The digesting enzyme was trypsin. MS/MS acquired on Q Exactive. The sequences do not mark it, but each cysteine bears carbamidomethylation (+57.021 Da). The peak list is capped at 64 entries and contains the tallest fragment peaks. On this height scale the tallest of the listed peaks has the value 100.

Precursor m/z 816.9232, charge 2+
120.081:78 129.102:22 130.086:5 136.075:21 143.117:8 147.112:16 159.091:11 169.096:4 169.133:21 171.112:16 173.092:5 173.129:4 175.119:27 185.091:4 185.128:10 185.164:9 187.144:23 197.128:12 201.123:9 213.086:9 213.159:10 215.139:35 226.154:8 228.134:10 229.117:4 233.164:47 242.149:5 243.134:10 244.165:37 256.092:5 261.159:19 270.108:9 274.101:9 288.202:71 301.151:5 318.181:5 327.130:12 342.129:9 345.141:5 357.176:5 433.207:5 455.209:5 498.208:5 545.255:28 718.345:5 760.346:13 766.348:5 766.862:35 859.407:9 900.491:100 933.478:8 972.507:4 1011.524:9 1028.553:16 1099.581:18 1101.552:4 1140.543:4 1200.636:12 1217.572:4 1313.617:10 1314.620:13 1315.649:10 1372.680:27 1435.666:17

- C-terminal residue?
  R, arginine.

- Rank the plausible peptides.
  FLGDTAQPTWLDIR, very strong, 99%

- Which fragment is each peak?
  120.081 = immonium F, 143.117 = internal LG-CO, 159.091 = immonium W, 171.112 = internal LG, 173.092 = internal TA, 175.119 = y1, 201.123 = internal LD-CO, 229.117 = internal LD, 233.164 = a2, 256.092 = internal GDT-H2O, 261.159 = b2, 274.101 = internal GDT, 288.202 = y2, 301.151 = internal TAQ, 318.181 = b3, 345.141 = internal GDTA, 433.207 = b4, 900.491 = y7, 1011.524 = y8-NH3, 1028.553 = y8, 1099.581 = y9, 1200.636 = y10, 1315.649 = y11, 1372.680 = y12

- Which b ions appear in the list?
  b2, b3 and b4.